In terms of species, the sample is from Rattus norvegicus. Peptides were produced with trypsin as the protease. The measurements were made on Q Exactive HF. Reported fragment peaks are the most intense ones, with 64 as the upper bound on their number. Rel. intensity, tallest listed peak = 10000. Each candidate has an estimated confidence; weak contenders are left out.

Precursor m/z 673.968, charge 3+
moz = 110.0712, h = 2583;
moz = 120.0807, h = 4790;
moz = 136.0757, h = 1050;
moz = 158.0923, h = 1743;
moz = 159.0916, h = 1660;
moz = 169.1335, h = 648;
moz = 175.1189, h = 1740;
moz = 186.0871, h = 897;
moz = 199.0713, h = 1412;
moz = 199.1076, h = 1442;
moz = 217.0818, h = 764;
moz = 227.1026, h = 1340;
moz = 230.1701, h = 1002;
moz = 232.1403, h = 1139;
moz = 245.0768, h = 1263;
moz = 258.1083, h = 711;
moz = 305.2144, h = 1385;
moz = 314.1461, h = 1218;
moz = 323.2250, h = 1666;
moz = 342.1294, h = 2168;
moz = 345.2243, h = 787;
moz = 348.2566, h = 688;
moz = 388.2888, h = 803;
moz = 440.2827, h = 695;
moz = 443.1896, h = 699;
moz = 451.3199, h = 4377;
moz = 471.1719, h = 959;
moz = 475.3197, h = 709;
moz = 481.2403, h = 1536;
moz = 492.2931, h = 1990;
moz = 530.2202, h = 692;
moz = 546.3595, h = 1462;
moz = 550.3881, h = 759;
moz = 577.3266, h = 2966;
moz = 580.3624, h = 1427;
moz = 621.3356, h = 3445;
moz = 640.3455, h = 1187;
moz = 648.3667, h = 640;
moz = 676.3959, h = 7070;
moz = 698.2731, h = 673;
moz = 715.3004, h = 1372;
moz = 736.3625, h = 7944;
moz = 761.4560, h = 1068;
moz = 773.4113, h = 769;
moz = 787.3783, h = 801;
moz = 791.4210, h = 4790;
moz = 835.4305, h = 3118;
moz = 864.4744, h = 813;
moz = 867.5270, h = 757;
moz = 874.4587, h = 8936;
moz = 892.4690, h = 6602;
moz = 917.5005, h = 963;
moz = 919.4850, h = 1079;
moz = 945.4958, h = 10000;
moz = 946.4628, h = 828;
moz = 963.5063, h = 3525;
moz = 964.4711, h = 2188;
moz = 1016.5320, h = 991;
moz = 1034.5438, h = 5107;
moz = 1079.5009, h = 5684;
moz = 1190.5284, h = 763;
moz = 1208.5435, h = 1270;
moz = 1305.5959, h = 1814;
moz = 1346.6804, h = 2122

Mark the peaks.
immonium F = 120.0807 | a2+ = 158.0923 | y1+ = 175.1189 | b2+ = 186.0871 | y2+ = 232.1403 | b3+ = 314.1461 | internal PED = 342.1294 | y3+ = 345.2243 | b4+ = 443.1896 | internal PEDE = 471.1719 | y4+ = 492.2931 | b5+ = 530.2202 | y5+ = 621.3356 | b7-NH3+ = 698.2731 | b7+ = 715.3004 | y6+ = 736.3625 | y7+ = 835.4305 | y8-H2O+ = 946.4628 | y8+ = 964.4711 | y9+ = 1079.5009 | y10-H2O+ = 1190.5284 | y10+ = 1208.5435 | y11+ = 1305.5959

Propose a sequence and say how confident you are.
NAQESANPEDEVDEFLGR
Conf.: firm
Runners-up: none in contention

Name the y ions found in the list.
y1, y2, y3, y4, y5, y6, y7, y8, y9, y10 and y11.

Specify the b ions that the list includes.
b2, b3, b4, b5 and b7.

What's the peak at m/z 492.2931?
You are looking at y4+ at m/z 492.2931, which corresponds to the last 4 residues (FLGR), charge 1+.

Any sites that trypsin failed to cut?
None.